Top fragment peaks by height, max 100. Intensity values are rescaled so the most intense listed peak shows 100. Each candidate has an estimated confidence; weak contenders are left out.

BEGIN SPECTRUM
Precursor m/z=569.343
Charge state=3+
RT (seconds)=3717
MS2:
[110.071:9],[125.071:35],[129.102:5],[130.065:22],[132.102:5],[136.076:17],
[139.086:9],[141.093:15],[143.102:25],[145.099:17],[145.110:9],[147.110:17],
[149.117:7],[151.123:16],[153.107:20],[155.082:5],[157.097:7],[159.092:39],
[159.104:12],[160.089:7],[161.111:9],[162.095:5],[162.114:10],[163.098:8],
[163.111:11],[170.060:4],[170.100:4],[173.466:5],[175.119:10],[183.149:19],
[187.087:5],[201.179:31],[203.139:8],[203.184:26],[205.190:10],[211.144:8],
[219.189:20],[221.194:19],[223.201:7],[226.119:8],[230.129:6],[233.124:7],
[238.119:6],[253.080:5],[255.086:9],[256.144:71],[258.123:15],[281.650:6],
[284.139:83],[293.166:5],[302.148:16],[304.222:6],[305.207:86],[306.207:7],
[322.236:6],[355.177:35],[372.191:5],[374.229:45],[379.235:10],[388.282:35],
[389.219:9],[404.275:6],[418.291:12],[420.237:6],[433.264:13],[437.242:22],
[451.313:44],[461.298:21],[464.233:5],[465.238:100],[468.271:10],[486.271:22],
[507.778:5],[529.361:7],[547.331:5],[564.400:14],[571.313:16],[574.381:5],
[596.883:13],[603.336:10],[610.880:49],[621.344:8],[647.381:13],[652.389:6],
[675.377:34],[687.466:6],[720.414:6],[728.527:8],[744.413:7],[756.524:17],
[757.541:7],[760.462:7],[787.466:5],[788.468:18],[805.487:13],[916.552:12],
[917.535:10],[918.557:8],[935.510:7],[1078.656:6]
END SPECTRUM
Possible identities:
- (itraq8)-C(cam)PLLK(itraq8)PWAL | 99%
Backbone bonds with an ion: 7 of 8
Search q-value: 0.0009
Peptide ends: one end was not made by the enzyme
Peak annotations:
mz,ion
132.102,y1+
159.092,immonium W
203.139,y2+
355.177,PWA internal
389.219,y3+
437.242,a1+
465.238,b1+
486.271,y4+
610.880,b5++
647.381,a3+
675.377,b3+
756.524,PLLK(itraq8) internal
788.468,b4+
918.557,y5+

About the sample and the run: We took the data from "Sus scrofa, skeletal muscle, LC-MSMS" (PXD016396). This sample is of Sus scrofa domesticus origin. The sample: run type: fraction series; strain: Duroc x Landrace x Large White crossbred; material: longissimus dorsi skeletal muscle; multiplexed diets: control (1.31% lysine), lysine deficiency (0.83% lysine), lysine rescue, pooled reference; fraction: 12. Protein cleavage by trypsin. Peptides were fragmented with HCD and the spectra were recorded on Orbitrap Fusion.